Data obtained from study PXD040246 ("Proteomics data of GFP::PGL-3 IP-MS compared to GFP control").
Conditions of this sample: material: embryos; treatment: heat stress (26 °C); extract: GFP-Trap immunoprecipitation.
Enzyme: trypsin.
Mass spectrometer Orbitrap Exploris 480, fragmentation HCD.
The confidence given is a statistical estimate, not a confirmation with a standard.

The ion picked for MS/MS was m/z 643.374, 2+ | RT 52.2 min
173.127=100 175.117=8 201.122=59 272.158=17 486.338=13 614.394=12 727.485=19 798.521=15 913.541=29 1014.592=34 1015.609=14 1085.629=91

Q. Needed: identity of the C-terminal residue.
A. Arginine, R.

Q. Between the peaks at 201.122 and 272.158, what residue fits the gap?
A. The gap is 71.036, which matches alanine (A), residue mass 71.037.

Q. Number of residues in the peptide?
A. The peptide is 12 residues long.

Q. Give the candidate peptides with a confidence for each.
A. {"TVATDALQVVLR": "almost certain, 99%"}

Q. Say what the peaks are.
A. 175.117 y(1); 486.338 y(4); 614.394 y(5); 727.485 y(6); 798.521 y(7); 913.541 y(8); 1014.592 y(9); 1085.629 y(10); 201.122 b(2); 272.158 b(3); 173.127 a(2)

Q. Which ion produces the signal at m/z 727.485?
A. The signal at m/z 727.485 is annotated y(6): the last 6 residues (LQVVLR), charge 1+.

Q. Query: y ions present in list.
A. y1, y4, y5, y6, y7, y8, y9 and y10.

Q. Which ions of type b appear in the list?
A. b2 and b3.